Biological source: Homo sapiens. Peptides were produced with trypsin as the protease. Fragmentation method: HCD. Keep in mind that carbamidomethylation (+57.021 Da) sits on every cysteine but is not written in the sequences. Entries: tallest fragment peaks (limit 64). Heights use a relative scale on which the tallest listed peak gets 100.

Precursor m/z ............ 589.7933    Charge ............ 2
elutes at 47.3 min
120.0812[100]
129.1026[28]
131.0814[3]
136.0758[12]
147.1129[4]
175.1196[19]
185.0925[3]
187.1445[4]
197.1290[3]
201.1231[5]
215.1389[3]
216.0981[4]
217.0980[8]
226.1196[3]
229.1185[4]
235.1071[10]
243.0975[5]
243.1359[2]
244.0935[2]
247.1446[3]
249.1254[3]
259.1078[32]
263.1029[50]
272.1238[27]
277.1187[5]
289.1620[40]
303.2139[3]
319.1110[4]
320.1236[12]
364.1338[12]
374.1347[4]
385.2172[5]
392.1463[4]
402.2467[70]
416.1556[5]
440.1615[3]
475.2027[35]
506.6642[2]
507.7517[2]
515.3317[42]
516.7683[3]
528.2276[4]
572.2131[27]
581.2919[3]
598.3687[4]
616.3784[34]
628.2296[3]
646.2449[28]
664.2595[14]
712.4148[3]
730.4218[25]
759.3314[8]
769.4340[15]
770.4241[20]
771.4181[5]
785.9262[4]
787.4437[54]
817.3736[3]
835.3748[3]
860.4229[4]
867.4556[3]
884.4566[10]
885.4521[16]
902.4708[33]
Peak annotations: 120.0812 immonium F; 175.1196 y1; 187.1445 int TL-CO; 197.1290 int TL-H2O; 215.1389 int TL; 216.0981 int NT; 235.1071 int FD-CO; 249.1254 a2; 259.1078 b2-H2O; 263.1029 int FD; 277.1187 b2; 289.1620 y2; 320.1236 int FDG; 374.1347 b3-H2O; 385.2172 y3-NH3; 392.1463 b3; 402.2467 y3; 515.3317 y4; 598.3687 y5-H2O; 616.3784 y5; 646.2449 b6-H2O; 664.2595 b6; 712.4148 y6-H2O; 730.4218 y6; 759.3314 b7-H2O; 769.4340 y7-H2O; 770.4241 y7-NH3; 787.4437 y7; 884.4566 y8-H2O; 885.4521 y8-NH3; 902.4708 y8
Sequences that fit:
1. (ac)-SFDGNTLLNR (0.99)
Theoretical neutral mass: 1177.5728 Da; Precursor error: -0.6 ppm; Taxon: Homo sapiens; Neutral mass: 1177.572 Da; Residues whose order the peaks leave open: S1-F2